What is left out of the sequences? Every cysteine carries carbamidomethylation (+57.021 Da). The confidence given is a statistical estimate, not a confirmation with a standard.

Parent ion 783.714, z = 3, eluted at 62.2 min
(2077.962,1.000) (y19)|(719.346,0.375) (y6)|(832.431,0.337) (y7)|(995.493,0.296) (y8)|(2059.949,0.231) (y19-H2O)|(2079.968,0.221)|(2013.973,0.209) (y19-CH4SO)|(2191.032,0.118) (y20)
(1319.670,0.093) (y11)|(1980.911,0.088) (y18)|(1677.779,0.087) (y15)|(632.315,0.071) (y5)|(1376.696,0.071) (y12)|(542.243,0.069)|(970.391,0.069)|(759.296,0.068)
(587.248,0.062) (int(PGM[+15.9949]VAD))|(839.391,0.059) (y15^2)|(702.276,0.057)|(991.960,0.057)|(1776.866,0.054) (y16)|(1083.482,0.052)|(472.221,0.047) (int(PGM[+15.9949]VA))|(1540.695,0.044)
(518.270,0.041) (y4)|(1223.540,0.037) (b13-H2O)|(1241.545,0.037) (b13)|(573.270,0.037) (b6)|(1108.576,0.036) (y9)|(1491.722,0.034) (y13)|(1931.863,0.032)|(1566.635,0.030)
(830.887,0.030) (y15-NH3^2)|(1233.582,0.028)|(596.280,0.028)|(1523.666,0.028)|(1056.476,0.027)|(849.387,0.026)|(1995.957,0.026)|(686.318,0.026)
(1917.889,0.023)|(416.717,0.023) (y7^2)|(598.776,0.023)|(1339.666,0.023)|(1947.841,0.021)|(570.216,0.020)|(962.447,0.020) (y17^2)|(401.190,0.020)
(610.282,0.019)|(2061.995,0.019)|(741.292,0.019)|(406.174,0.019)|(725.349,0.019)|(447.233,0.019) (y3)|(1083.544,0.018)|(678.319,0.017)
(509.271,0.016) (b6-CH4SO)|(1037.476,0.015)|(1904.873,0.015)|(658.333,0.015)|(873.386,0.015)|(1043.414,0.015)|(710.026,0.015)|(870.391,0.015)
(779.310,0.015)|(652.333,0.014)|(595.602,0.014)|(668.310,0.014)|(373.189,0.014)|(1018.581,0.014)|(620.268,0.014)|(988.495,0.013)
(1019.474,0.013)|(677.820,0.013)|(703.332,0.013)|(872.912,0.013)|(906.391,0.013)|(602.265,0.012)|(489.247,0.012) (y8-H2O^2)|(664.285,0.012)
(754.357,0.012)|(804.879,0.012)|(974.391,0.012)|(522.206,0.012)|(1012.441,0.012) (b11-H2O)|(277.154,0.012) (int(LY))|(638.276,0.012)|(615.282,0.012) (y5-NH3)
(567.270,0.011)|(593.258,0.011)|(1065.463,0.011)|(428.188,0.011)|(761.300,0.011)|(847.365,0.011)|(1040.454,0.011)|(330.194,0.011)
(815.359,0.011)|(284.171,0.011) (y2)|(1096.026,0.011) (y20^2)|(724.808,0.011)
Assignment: ASLPGM[+15.9949]VADDGPNLYISNAYHK
Confidence: 99%
PTMs: oxidation on M6
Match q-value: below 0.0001

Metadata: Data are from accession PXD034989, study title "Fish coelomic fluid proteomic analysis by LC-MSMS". The protease used was trypsin. Measured on timsTOF Pro.